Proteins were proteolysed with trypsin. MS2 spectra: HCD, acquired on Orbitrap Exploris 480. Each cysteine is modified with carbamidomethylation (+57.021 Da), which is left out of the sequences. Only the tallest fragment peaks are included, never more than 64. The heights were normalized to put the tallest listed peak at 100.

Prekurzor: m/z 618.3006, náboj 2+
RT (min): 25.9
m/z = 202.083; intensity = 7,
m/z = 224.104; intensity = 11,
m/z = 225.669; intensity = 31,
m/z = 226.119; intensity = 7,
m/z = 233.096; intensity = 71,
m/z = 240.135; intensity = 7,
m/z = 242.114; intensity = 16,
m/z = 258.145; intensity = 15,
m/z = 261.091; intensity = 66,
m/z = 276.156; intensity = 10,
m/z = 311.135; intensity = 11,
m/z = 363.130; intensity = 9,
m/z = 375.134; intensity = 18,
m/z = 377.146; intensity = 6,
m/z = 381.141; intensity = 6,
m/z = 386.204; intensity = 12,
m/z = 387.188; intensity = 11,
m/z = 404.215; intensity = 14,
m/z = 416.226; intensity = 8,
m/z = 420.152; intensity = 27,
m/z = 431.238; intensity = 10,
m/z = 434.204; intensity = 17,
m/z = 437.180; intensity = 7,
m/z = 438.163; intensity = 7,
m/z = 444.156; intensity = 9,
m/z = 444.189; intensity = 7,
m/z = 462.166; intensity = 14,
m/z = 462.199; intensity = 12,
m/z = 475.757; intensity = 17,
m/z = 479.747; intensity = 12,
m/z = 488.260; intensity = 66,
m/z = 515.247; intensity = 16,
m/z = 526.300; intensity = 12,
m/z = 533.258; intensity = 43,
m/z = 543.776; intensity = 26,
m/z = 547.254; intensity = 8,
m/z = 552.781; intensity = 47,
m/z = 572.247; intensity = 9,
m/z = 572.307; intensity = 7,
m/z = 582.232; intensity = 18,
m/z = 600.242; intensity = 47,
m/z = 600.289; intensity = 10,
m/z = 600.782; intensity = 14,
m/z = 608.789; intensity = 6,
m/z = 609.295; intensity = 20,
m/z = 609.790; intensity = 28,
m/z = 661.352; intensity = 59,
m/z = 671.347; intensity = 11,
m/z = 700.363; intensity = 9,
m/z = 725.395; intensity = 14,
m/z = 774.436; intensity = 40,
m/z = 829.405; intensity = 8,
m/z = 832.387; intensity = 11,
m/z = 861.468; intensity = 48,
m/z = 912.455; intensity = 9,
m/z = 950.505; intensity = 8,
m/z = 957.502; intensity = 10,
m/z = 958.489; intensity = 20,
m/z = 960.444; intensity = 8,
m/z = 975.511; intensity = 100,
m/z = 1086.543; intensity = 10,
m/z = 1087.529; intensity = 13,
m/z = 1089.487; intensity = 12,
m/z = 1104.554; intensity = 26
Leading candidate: MENSLKEQEK, 99%
PTMs: none; Formula: C50H86N14O20S; Error: +0.2 ppm; Share of listed intensity explained: 69%; Bond coverage: 9 of 9; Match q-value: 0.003; Measured neutral mass: 1234.587 Da; Residues whose order the peaks leave open: none
What each peak is: 202.083 (NS internal); 233.096 (a(2)); 258.145 (y(2)-H2O); 261.091 (b(2)); 276.156 (y(2)); 375.134 (b(3)); 386.204 (y(3)-H2O); 387.188 (y(3)-NH3); 404.215 (y(3)); 431.238 (y(7)^2); 444.156 (b(4)-H2O); 462.166 (b(4)); 479.747 (y(8)-NH3^2); 488.260 (y(8)^2); 515.247 (y(4)-H2O); 533.258 (y(4)); 543.776 (y(9)-H2O^2); 552.781 (y(9)^2); 609.295 (precursor-H2O^2); 609.790 (precursor-NH3^2); 661.352 (y(5)); 774.436 (y(6)); 832.387 (b(7)); 861.468 (y(7)); 957.502 (y(8)-H2O); 958.489 (y(8)-NH3); 960.444 (b(8)); 975.511 (y(8)); 1086.543 (y(9)-H2O); 1087.529 (y(9)-NH3); 1089.487 (b(9)); 1104.554 (y(9))